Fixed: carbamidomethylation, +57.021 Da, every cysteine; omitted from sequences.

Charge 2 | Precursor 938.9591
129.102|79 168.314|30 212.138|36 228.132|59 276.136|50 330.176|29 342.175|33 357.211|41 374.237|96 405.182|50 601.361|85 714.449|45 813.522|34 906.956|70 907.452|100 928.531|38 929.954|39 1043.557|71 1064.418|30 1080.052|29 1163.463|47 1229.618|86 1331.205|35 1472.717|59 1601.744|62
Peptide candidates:
- M(ox)KENEWDDVININLK	99%
Chemical formula: C81H129N21O28S; Calculated mass: 1875.9037 Da; Mass error: -0.0 ppm; Share of listed intensity explained: 80%; Cleavages seen: 8 of 14; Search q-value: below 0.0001; Protein: 3-oxoacyl-[acyl-carrier-protein] reductase (BATR1942_05750, A0ABN3Z7Z1); Neutral mass: 1875.904 Da
What each peak is: y1-H2O+ (129.10), b2-CH4SO+ (212.14), internal IN (228.13), b2+ (276.14), internal NIN (342.18), y3-NH3+ (357.21), y3+ (374.24), b3+ (405.18), y5+ (601.36), y6+ (714.45), y7+ (813.52), precursor-CH4SO++ (906.96), precursor-CH4SO++ isotope (907.45), y8+ (928.53), precursor-H2O++ (929.95), y9+ (1043.56), b8+ (1064.42), b9+ (1163.46), y12+ (1472.72)

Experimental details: Species of origin: Bacillus atrophaeus ATCC 9372. Proteins were cut into peptides with trypsin. Measured on Q Exactive HF.